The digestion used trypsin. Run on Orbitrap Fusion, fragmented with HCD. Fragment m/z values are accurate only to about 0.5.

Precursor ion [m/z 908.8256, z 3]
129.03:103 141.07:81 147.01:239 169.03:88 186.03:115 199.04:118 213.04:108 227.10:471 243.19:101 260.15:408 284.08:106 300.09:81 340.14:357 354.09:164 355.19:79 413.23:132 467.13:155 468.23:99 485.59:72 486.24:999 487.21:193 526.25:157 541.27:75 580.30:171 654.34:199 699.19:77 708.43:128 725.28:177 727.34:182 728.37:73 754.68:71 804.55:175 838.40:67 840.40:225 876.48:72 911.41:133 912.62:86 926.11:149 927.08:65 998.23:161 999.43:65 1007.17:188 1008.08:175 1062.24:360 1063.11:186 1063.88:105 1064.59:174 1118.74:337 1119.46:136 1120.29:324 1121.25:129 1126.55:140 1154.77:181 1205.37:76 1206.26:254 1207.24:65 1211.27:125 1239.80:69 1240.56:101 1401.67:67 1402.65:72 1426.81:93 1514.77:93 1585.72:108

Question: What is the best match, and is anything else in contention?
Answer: TDHILFIASGAFQIAKPSDLIPELQ
Assignment confidence: confident
Lower-ranked matches: -

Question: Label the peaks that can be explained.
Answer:
129.03 y(1)-H2O
147.01 y(1)
199.04 b(2)-H2O
243.19 y(2)-NH3
260.15 y(2)
354.09 b(3)
467.13 b(4)
486.24 y(4)
487.21 y(4) M+1
580.30 b(5)
727.34 b(6)
728.37 b(6) M+1
840.40 b(7)
911.41 b(8)
1007.17 b(19)^2
1120.29 b(21)^2
1126.55 b(11)
1401.67 b(13)
1402.65 b(13) M+1
1514.77 b(14)
1585.72 b(15)